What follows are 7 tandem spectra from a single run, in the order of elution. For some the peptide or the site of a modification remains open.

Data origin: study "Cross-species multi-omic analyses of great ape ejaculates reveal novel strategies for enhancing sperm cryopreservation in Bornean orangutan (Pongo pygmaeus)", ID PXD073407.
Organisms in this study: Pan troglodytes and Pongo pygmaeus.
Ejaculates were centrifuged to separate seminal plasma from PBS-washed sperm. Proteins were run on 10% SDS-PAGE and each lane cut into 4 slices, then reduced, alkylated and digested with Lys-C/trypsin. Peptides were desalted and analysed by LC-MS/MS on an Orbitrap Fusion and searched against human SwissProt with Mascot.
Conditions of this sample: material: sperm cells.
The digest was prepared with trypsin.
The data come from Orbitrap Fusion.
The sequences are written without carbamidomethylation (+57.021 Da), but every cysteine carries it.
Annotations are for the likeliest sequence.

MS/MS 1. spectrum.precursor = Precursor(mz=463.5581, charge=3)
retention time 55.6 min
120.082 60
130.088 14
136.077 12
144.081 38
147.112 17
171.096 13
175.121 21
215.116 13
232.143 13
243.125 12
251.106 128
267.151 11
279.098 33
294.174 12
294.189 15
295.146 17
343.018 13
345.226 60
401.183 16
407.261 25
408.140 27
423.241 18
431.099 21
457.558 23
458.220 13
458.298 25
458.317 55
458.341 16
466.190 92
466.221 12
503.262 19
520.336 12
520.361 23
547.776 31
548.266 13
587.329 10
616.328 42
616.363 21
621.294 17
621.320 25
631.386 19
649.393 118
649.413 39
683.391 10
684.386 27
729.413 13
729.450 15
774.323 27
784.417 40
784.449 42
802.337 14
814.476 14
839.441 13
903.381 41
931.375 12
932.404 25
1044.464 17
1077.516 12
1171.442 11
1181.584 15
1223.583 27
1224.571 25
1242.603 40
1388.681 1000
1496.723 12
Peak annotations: none made
Possible identities: no peptide assigned

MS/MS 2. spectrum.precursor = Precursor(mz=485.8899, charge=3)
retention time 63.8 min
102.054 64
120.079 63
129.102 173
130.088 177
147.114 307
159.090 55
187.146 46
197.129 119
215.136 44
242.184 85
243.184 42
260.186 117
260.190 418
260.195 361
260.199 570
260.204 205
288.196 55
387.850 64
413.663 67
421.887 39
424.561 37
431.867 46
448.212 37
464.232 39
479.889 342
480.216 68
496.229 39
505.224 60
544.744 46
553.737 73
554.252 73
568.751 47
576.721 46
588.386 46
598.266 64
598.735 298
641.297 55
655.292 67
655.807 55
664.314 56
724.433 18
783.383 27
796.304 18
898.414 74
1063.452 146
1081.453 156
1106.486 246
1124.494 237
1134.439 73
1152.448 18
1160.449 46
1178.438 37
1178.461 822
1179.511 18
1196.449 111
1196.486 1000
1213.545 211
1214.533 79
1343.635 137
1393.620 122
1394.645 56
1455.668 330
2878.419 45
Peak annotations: none made
Possible identities: none found

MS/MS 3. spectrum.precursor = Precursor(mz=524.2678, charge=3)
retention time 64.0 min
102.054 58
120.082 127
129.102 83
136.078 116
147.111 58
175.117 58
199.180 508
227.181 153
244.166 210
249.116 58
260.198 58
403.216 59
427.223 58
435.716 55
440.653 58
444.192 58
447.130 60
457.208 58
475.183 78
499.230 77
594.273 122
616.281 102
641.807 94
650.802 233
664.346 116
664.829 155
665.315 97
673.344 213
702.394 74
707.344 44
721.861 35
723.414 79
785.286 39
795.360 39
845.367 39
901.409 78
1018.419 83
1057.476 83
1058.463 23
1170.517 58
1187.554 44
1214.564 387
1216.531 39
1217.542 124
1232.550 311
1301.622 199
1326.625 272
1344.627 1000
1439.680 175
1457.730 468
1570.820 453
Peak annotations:
147.111  y1
244.166  y2
616.281  y10^2
1344.627  y11
1457.730  y12
594.273  b5
1214.564  b10
129.102  y1-18
1326.625  y11-18
199.180  a2
102.054  immonium E
136.078  immonium Y
Possible identities:
1. LILSENYLTELPK and a calcium ion in place of two protons (+37.947 Da), position not fixed by the fragments: probable

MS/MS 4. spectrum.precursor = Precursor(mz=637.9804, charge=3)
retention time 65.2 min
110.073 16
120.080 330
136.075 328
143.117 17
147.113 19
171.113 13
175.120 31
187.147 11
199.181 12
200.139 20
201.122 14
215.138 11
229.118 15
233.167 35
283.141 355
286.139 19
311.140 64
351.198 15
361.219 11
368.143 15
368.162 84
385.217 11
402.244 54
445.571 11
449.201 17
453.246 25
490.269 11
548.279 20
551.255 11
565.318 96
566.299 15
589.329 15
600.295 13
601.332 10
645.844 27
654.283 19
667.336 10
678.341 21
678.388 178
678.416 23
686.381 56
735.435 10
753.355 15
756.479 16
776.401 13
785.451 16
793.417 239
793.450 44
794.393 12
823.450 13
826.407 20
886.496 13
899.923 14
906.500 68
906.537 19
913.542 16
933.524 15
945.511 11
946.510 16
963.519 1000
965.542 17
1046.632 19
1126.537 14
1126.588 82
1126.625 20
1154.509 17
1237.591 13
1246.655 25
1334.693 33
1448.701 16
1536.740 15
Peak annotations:
175.120  y1
361.219  y3
490.269  y4
589.329  y5
686.381  y6
785.451  y7
886.496  y8
1536.740  y14
826.407  y15^2
899.923  y16^2
600.295  y16^3
233.167  a2
120.080  immonium F
Possible identities:
1. LFDSDPITVTVPVEVSR with a potassium ion in place of a proton (+37.956 Da) (unlocalised): uncertain

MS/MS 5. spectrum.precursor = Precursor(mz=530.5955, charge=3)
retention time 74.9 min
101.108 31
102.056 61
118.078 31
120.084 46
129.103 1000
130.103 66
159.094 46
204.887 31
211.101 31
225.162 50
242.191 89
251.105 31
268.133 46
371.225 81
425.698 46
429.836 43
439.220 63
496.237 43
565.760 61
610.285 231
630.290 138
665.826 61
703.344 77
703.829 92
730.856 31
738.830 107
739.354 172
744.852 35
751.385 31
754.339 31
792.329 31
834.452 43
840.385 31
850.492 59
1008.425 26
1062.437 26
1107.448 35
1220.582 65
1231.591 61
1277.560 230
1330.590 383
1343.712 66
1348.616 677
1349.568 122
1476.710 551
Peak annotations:
792.329  y7
1348.616  y12
1476.710  y13
225.162  b2-17
101.108  immonium K
102.056  immonium E
Possible identities:
1. LKEIVTNFLAGFEA with a calcium ion in place of two protons (+37.947 Da); the site is not settled: outside chance

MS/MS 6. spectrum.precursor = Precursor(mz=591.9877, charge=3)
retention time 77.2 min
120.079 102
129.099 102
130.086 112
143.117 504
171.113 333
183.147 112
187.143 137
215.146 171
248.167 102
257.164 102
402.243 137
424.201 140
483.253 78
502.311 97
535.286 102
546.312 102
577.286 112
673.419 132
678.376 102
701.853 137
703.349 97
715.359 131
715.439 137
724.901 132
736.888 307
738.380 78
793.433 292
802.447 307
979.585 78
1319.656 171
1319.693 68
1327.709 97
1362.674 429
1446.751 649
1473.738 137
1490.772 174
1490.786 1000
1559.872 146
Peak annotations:
673.419  y6
1490.772  y13
802.447  y14^2
171.113  b2
1327.709  b12
130.086  y1-17
1473.738  y13-17
736.888  y13-18^2
793.433  y14-18^2
143.117  a2
Possible identities:
1. GLLPEELTPLILATQK with a calcium ion in place of two protons (+37.947 Da); the site is not settled: outside chance

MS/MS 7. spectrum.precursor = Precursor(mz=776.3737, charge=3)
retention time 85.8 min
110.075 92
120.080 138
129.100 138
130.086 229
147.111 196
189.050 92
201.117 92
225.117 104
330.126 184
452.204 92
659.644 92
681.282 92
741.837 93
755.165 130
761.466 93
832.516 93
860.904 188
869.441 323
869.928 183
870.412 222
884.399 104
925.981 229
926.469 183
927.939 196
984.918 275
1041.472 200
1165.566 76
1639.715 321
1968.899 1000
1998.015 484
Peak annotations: none made
Possible identities: no reliable match